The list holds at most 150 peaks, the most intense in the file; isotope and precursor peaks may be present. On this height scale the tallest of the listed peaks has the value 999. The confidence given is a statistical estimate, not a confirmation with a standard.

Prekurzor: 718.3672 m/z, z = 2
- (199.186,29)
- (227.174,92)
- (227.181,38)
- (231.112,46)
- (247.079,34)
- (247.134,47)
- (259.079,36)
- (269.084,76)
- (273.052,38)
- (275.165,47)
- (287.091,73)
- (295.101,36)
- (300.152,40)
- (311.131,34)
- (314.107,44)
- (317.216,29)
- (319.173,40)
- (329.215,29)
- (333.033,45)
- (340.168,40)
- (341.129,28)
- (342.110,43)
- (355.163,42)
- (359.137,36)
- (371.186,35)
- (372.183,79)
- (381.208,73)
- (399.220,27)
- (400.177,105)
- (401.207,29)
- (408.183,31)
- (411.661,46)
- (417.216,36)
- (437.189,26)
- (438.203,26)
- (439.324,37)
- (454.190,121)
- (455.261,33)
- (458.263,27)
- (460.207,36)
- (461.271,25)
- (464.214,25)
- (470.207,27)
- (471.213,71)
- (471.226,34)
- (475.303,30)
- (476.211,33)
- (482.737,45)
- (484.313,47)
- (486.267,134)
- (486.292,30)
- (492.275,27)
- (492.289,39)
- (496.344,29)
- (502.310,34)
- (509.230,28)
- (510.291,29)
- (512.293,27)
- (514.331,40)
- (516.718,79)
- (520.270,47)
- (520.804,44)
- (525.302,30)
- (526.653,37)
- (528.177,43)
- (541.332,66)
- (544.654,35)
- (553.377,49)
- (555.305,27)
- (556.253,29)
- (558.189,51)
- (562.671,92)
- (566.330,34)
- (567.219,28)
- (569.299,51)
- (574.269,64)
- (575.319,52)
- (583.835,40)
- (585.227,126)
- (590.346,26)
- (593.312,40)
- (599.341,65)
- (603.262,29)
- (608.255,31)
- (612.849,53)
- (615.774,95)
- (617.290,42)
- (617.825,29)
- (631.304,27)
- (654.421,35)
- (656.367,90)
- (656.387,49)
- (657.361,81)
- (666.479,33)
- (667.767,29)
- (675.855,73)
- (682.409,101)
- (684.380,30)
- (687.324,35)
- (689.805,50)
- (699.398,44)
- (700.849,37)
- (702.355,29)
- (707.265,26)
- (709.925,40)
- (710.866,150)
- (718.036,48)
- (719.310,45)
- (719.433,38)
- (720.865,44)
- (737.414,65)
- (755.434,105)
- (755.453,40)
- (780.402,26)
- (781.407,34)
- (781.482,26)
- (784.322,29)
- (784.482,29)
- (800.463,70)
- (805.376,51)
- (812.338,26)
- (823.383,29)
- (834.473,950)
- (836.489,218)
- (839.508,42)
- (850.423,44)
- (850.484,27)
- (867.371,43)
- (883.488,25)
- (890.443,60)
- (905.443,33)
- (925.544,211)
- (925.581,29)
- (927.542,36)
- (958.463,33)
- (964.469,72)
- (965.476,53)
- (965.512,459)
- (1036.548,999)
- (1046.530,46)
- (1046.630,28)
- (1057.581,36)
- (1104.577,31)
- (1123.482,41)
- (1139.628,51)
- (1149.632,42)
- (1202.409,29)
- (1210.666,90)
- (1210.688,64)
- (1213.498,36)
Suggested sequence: DGNIAMPFVSSGLK (90%)
Intensity explained: 33% | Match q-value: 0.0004 | Protein: Isoaspartyl peptidase (CCNA_00096, A0A0H3C578) | Position in protein: 264-277 | Species: Caulobacter vibrioides | Neutral mass: 1434.720 Da | Order not fixed by the main ion series: D1-N3, V9-S11, G12-K14
Explained peaks:
- b3-H2O, 269.084
- y3, 317.216
- b4, 400.177
- b5-NH3, 454.190
- b5, 471.213
- y11++, 575.319
- b6-NH3, 585.227
- y6, 590.346
- y7, 737.414
- y8, 834.473
- y9, 965.512
- y10, 1036.548
- y11, 1149.632
Probable co-eluting peptide: LIADVGLVGLPNAGK [z=2] - b2 227.174, y5 486.267, y7 656.367, b7 682.409, y8 755.434, b8 781.482, y10 925.544

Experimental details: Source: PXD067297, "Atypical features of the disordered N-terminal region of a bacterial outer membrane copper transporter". Organism of origin: Caulobacter vibrioides NA1000. Conditions of this sample: strain: NA1000; medium: PYE. The digestion used trypsin. Instrument: timsTOF Pro.